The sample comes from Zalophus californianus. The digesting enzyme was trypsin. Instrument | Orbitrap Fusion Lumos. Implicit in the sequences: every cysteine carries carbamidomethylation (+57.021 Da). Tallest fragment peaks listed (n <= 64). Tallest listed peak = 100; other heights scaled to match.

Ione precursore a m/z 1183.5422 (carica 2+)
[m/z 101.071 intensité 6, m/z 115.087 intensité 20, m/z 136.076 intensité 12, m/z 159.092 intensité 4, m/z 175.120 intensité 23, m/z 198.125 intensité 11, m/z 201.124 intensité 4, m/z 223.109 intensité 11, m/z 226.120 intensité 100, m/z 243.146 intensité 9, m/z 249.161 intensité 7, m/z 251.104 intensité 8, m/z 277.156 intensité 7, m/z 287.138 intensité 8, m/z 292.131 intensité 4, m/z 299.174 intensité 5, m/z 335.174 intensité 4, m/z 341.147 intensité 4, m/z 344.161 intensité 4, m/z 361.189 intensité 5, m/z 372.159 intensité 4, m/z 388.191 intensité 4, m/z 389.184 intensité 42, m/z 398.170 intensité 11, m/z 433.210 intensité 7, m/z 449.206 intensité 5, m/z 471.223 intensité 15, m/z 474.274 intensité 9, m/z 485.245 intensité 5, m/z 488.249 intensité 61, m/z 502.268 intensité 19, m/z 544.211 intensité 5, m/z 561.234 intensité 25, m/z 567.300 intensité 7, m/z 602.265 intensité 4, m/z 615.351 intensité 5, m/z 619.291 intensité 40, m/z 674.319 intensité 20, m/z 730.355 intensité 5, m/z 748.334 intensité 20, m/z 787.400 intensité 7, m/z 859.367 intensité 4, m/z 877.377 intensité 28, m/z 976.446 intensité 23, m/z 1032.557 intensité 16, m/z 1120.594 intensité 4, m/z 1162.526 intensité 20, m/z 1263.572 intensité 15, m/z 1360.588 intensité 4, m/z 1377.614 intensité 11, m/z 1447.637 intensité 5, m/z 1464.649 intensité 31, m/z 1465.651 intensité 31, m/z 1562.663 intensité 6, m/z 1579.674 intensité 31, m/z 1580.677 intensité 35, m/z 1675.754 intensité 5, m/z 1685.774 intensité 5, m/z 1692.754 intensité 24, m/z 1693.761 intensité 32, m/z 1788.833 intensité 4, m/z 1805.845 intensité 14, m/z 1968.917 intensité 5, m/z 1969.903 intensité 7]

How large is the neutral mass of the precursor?
Mass (neutral) 2365.070 Da, computed as (m/z − 1.00728) × 2.

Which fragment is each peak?
Imm-Q = 101.071, Imm-Y = 136.076, Imm-W = 159.092, y1 = 175.120, PQ-CO internal = 198.125, PQ internal = 226.120, YL-CO internal = 249.161, YL internal = 277.156, y2-NH3 = 287.138, QY internal = 292.131, DPQ internal = 341.147, PQY internal = 389.184, b4 = 398.170, y4-NH3 = 471.223, y4 = 488.249, PQYL internal = 502.268, b5-NH3 = 544.211, b5 = 561.234, y5-NH3 = 602.265, PQYLL internal = 615.351, y5 = 619.291, b6 = 674.319, y6 = 748.334, b7 = 787.400, y7-H2O = 859.367, y7 = 877.377, y8 = 976.446, y9 = 1162.526, y10 = 1263.572, y11-NH3 = 1360.588, y11 = 1377.614, y12 = 1464.649, y12+i = 1465.651, y13-NH3 = 1562.663, y13 = 1579.674, y13+i = 1580.677, y14 = 1692.754, y14+i = 1693.761, y15-NH3 = 1788.833, y15 = 1805.845, y16 = 1968.917

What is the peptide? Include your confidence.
{"GDPQYLLDSNTWVEEMPSER": "90%"}

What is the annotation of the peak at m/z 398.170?
The signal at m/z 398.170 corresponds to b4, namely the first 4 residues (GDPQ), charge 1+.

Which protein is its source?
Complement C4-B-like (LOC113927201, A0A6J2DQU4), residues 1695 to 1714.